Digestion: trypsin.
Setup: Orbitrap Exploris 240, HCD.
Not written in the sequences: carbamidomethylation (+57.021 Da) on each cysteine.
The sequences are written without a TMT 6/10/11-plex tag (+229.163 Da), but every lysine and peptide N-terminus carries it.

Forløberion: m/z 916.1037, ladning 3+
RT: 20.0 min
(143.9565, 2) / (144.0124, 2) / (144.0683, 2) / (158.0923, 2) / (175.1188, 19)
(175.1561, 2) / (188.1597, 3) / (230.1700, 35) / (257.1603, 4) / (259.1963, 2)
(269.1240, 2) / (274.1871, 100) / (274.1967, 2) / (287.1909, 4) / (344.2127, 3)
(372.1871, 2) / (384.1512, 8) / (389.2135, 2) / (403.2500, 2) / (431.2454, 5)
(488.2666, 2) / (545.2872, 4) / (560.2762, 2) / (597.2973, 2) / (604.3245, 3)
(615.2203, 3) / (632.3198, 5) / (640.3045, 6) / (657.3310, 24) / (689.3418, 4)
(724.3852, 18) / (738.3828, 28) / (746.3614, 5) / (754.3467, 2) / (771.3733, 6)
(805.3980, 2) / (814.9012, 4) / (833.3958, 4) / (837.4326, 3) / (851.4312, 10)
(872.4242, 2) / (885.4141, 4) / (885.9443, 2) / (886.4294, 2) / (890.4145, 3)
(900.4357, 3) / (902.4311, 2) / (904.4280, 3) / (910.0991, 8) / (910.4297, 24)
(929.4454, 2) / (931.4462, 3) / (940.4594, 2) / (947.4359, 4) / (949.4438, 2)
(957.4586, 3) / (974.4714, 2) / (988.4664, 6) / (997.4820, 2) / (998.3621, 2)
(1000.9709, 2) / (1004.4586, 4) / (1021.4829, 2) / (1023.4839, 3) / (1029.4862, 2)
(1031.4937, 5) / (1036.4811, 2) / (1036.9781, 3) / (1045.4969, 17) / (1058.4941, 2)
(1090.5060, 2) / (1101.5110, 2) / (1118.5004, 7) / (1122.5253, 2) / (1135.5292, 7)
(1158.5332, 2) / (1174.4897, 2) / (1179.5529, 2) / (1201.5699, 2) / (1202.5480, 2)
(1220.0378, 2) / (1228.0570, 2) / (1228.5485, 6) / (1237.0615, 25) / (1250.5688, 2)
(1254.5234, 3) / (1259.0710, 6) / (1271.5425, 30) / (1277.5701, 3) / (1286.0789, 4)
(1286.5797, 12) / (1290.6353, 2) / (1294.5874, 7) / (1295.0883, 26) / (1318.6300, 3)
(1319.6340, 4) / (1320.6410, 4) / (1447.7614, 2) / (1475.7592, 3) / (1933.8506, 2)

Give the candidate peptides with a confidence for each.
GGSGGSGGSGGGNKPECNNPGNDVR - 99%

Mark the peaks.
y(2) at 274.1871, cleaved tag at 230.1700, y(11) at 1271.5425, b(14)++ at 738.3828, b(23)++ at 1237.0615, parent-NH3+++ at 910.4297, y(6) at 657.3310, y(1) at 175.1188, b(19)++ at 1045.4969, b(16)++ at 851.4312, parent-H2O+++ at 910.0991, internal PGND at 384.1512, b(13) at 1118.5004, b(18)++ at 988.4664, b(23)-NH3++ at 1228.5485, y(7) at 771.3733, y(6)-NH3 at 640.3045, b(6) at 632.3198, b(3) at 431.2454, b(8) at 746.3614, y(8) at 885.4141, y(2)-NH3 at 257.1603, b(5) at 545.2872, b(9) at 833.3958, b(7) at 689.3418, b(12) at 1004.4586, b(11) at 947.4359, y(12)++ at 814.9012, b(1) at 287.1909, b(14) at 1475.7592, b(10) at 890.4145, b(17)++ at 931.4462, y(14)++ at 900.4357, b(2) at 344.2127, y(11)-NH3 at 1254.5234, b(19)-NH3++ at 1036.9781, a(6) at 604.3245, internal PECNN at 615.2203, y(16)++ at 957.4586, y(5) at 560.2762, b(22)++ at 1179.5529, b(4) at 488.2666, a(13) at 1090.5060, y(7)-NH3 at 754.3467, b(23)-H2O++ at 1228.0570, y(3) at 389.2135, y(1)-NH3 at 158.0923, y(22)++ at 1158.5332, b(21)++ at 1122.5253, b(19)-H2O++ at 1036.4811, a(14) at 1447.7614, internal NPG at 269.1240, y(10) at 1174.4897, a(1) at 259.1963, y(20)++ at 1101.5110, y(3)-NH3 at 372.1871, a(3) at 403.2500, a(9) at 805.3980, y(18)++ at 1029.4862, y(17)++ at 1000.9709